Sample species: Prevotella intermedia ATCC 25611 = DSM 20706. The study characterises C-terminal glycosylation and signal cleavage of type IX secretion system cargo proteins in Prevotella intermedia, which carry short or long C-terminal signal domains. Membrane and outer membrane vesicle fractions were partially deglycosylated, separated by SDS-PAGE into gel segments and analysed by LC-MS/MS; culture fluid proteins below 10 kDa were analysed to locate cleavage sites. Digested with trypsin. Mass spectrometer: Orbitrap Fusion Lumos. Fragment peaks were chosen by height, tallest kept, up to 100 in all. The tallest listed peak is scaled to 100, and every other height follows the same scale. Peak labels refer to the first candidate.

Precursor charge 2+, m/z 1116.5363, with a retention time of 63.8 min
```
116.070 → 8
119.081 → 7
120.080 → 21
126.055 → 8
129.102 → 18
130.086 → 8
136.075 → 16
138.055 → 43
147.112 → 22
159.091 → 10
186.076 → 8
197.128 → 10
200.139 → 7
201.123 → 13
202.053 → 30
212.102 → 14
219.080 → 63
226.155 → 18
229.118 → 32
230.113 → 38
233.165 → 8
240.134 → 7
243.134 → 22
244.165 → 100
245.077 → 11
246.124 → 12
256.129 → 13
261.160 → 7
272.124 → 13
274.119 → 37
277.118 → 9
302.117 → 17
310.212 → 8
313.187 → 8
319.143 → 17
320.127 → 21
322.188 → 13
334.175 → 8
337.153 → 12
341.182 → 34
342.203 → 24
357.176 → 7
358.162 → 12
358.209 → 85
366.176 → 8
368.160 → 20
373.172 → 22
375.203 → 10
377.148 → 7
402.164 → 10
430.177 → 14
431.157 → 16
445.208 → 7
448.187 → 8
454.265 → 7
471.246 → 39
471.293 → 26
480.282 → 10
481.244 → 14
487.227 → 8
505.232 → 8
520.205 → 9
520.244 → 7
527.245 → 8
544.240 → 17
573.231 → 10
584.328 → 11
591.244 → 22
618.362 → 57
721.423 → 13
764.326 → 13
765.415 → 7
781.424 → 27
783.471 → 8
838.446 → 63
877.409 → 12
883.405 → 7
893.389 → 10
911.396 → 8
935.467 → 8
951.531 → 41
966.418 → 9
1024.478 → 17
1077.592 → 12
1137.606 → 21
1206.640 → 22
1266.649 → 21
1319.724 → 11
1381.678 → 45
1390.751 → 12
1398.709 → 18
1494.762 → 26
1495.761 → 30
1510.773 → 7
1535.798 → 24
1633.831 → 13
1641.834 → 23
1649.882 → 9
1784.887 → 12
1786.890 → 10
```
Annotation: 147.112 -> y1, 244.165 -> y2, 358.209 -> y3, 471.293 -> y4, 618.362 -> y5, 781.424 -> y6, 838.446 -> y7, 951.531 -> y8, 1137.606 -> y9, 1266.649 -> y10, 1381.678 -> y11, 1494.762 -> y12, 1641.834 -> y13, 1784.887 -> y14, 219.080 -> b2, 320.127 -> b3, 448.187 -> b4, 591.244 -> b5, 966.418 -> b8, 129.102 -> y1-H2O, 130.086 -> y1-NH3, 226.155 -> y2-H2O, 341.182 -> y3-NH3, 454.265 -> y4-NH3, 256.129 -> b3-CH4SO, 302.117 -> b3-H2O, 430.177 -> b4-H2O, 431.157 -> b4-NH3, 527.245 -> b5-CH4SO, 573.231 -> b5-H2O, 201.123 -> int(ID-CO), 212.102 -> int(NP), 229.118 -> int(ID), 230.113 -> int(TQ), 233.165 -> int(FI-CO), 245.077 -> int(DE), 261.160 -> int(FI), 272.124 -> int(QE[Methyl]), 334.175 -> int(LGY), 358.162 -> int(IDE), 368.160 -> int(GYF), 373.172 -> int(TQE[Methyl]), 375.203 -> int(FIN), 377.148 -> int(M[Oxidation]TQ), 481.244 -> int(LGYF), 505.232 -> int(FIDE), 520.205 -> int(M[Oxidation]TQE[Methyl]), 544.240 -> int(IDEW), 120.080 -> immonium F, 136.075 -> immonium Y, 159.091 -> immonium W, 1495.761 -> y12 13C
Assignment: AM[Oxidation]TQE[Methyl]FIDEWLGYFINPK
Reliability: 90%
Modified residues: oxidation on M2 and methylation on E5 | Molecular formula: C105H150N22O30S | Explained intensity: 65% | Bonds covered: 16 of 17